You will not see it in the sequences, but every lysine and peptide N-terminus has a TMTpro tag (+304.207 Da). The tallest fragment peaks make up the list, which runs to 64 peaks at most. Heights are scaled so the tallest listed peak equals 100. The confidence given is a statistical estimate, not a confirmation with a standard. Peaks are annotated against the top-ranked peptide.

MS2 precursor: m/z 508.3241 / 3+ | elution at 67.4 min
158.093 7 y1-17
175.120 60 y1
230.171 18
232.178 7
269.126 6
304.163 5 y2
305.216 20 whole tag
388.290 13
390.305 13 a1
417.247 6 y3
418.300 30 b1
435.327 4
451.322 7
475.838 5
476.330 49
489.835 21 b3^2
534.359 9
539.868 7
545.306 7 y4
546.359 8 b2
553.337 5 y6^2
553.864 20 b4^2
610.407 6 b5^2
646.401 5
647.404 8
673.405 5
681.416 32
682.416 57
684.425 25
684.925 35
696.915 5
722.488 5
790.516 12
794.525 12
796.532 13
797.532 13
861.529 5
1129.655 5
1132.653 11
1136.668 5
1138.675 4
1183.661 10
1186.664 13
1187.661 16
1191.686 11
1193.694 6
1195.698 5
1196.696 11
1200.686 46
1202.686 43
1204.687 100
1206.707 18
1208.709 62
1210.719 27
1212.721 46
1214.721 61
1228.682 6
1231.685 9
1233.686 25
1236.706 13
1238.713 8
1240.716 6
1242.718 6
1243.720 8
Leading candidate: LQKQIER
Probability correct: 0.95
Mods: only the fixed ones; Chemical formula: C55[13C]14H121N15[15N]4O18; Monoisotopic mass: 1521.9488 Da; Precursor mass error: +1.1 ppm; Matched intensity: 18%; Bonds covered: 6 of 6; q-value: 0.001; Precursor neutral mass: 1521.950 Da

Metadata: The sample is from Mus musculus. Sample details: strain: Ts65Dn x B6C3F1 offspring; material: cerebral cortex synaptic fraction; extract: Triton-insoluble synaptic fraction. Protein digestion was performed with trypsin. The mass spectrometer was Orbitrap Fusion.